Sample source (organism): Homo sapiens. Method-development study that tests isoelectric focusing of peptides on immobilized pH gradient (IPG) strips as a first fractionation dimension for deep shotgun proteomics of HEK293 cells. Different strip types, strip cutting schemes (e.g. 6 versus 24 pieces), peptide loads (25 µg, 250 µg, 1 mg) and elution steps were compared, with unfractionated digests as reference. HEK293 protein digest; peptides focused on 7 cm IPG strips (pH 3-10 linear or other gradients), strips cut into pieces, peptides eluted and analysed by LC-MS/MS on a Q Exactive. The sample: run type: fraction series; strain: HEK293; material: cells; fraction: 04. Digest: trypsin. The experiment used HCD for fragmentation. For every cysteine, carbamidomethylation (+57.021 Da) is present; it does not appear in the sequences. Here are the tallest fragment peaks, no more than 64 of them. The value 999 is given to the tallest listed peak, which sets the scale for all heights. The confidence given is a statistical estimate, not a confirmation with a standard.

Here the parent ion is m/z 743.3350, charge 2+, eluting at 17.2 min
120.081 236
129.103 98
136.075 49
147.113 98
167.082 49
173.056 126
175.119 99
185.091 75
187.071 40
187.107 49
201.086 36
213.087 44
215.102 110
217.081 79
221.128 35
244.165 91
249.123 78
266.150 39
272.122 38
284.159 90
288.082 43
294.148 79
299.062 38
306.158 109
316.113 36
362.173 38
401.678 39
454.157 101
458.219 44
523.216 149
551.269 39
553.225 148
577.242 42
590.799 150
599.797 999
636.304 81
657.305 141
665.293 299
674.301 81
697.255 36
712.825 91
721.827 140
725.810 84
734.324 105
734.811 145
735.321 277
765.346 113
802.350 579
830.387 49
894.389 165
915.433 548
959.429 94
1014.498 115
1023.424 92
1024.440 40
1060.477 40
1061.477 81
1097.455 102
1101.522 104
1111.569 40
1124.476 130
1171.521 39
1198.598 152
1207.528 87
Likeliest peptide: [+43.0058]-Q[+0.9840]DPSVLHTEEMR, 0.99
Mass error: -0.7 ppm; Explained intensity: 52%; Neutral mass: 1484.655 Da
Ion assignments:
599.797,y10++
802.350,y6
915.433,y7
665.293,y5
553.225,b5-H2O
657.305,y11++
173.056,b1
1014.498,y8
306.158,y2
734.324,prec-H2O++
1101.522,y9
454.157,b4-H2O
175.119,y1
284.159,internal PSV
185.091,internal PS
167.082,internal PS-H2O
187.107,internal SV
213.087,internal DP
458.219,y7++
288.082,b2
266.150,internal PSV-H2O
401.678,y6++
551.269,y9++